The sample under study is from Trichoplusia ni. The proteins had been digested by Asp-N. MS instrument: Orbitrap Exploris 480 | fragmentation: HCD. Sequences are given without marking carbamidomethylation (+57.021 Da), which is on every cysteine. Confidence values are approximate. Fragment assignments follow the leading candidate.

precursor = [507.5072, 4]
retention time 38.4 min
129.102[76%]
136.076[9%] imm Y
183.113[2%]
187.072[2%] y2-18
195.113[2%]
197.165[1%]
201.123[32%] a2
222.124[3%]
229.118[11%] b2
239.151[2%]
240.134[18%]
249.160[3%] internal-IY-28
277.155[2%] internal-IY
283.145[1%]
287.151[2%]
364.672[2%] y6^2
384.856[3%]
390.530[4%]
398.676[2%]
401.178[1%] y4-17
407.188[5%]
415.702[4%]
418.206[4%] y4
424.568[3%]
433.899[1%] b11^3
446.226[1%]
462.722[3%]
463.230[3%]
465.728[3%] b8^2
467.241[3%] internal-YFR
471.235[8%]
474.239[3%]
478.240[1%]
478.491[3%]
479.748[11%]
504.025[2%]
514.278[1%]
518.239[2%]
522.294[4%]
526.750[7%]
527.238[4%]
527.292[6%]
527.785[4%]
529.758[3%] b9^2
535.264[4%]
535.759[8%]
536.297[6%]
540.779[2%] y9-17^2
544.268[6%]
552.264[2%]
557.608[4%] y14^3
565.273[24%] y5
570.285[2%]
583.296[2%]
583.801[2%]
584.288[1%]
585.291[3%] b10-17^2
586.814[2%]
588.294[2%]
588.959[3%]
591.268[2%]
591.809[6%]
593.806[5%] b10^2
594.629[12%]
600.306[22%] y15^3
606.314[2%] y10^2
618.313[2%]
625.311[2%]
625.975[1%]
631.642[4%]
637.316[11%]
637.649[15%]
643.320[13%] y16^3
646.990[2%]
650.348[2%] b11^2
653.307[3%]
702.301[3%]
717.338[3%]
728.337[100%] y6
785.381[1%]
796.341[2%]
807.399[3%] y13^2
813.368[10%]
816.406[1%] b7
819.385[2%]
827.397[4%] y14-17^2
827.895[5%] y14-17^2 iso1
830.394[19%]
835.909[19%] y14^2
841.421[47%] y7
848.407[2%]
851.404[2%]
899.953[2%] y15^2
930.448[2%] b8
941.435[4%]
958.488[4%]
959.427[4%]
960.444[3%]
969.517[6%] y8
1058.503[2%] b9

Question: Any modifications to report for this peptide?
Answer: Modifications to report: none.

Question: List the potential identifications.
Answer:
1. VEKGMRDNQKIYFRGEG | secure

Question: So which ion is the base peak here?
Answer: mz=728.337; ion=y6; description=the last 6 residues (YFRGEG), charge 1+